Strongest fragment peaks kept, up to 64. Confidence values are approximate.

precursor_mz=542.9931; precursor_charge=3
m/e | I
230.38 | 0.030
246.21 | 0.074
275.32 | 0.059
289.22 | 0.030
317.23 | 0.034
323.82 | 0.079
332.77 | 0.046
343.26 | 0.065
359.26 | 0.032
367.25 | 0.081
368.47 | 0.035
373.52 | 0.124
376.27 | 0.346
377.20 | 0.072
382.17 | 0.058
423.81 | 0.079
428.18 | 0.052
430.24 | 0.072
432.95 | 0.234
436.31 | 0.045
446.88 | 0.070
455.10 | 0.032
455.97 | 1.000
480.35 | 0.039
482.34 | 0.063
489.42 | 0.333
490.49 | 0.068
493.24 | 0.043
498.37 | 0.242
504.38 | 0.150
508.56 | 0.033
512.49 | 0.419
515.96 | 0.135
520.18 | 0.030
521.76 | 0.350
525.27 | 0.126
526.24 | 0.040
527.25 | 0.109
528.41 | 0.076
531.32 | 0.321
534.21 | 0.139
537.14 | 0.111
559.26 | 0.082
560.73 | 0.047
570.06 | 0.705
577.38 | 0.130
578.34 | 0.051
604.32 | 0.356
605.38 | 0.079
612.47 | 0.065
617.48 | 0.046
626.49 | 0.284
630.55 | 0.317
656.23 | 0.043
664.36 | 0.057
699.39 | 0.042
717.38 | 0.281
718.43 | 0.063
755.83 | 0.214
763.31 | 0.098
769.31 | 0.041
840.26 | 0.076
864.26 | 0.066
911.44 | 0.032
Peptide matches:
#1 (+229.16)-HPLSVM(+15.99)LDLK(+229.16) (prob. 99%)
Elemental formula: C68[13C]8H129N15[15N]2O19S
Error: -0.4 ppm
Explained intensity: 62%
Taxon: Homo sapiens
Measured neutral mass: 1625.957 Da
Stretches of unproven order: P2-L3
Fragment matches:
455.97 → b6²⁺
570.06 → b8²⁺
512.49 → b7²⁺
604.32 → y3
376.27 → y1
489.42 → y2
630.55 → y9²⁺
626.49 → b9²⁺
717.38 → y4
432.95 → y5²⁺
577.38 → b3
373.52 → b5-H2O²⁺
537.14 → precursor-H2O³⁺
763.31 → b5
559.26 → b3-H2O
367.25 → b1
605.38 → y3+i
377.20 → y1+i
490.49 → y2+i
718.43 → y4+i
482.34 → y6²⁺
664.36 → b4
578.34 → b3+i
436.31 → a2

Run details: The sample is from Homo sapiens. Recorded for this sample: run type: fraction series; material: hiPSC-derived pancreatic endocrine cells and adult pancreatic islets (mixed in TMT pool); extract: basic pH reversed-phase peptide fraction. Proteolysis was carried out with trypsin. The spectra come from Orbitrap Fusion, and fragmentation was by CID. Low-resolution MS/MS; allow 0.5 m/z on fragment masses.